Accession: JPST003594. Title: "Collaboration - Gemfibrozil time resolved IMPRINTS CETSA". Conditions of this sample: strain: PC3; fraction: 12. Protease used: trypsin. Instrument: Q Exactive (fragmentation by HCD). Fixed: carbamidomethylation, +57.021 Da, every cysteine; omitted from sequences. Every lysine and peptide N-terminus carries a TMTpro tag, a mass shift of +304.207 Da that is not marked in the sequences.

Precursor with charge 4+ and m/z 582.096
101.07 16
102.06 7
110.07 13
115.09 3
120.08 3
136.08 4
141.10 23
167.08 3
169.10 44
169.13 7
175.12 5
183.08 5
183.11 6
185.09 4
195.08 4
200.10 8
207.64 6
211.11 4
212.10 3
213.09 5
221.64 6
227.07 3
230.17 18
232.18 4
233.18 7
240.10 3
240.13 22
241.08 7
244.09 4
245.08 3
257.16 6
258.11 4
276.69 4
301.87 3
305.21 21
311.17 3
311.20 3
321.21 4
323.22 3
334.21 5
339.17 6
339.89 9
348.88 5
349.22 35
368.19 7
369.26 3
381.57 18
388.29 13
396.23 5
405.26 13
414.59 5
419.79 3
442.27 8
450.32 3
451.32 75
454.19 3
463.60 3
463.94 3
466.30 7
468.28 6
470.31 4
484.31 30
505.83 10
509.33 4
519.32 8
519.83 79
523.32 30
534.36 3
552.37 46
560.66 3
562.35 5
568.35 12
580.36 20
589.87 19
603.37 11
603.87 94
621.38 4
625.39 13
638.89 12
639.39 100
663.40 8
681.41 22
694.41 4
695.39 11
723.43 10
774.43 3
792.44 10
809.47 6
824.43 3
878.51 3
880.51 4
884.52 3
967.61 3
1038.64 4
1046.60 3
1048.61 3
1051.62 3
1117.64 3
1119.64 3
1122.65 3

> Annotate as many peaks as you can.
451.32 -> y(1) +K, 552.37 -> y(2) +T, 276.69 -> y(2)++, 681.41 -> y(3) +E, 809.47 -> y(4) +Q, 880.51 -> y(5) +A, 1119.64 -> y(8) +APA, 369.26 -> b(1)++ +K, 419.79 -> b(2)++ +T, 967.61 -> b(3) +E, 484.31 -> b(3)++, 1038.64 -> b(4) +A, 519.83 -> b(4)++, 568.35 -> b(5)++ +P, 603.87 -> b(6)++ +A, 639.39 -> b(7)++ +A, 723.43 -> b(9)++ +PA, 534.36 -> y(2)-H2O, 663.40 -> y(3)-H2O, 792.44 -> y(4)-NH3, 396.23 -> y(4)-H2O++, 141.10 -> internal AP-CO, 169.10 -> internal AP, 200.10 -> internal AQ, 240.10 -> internal QE-H2O, 240.13 -> internal APA, 258.11 -> internal QE, 311.17 -> internal APAA, 368.19 -> internal PAAQ, 101.07 -> imm Q, 102.06 -> imm E, 305.21 -> cleaved tag

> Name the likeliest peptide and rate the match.
KTEAPAAPAAQETK (0.99)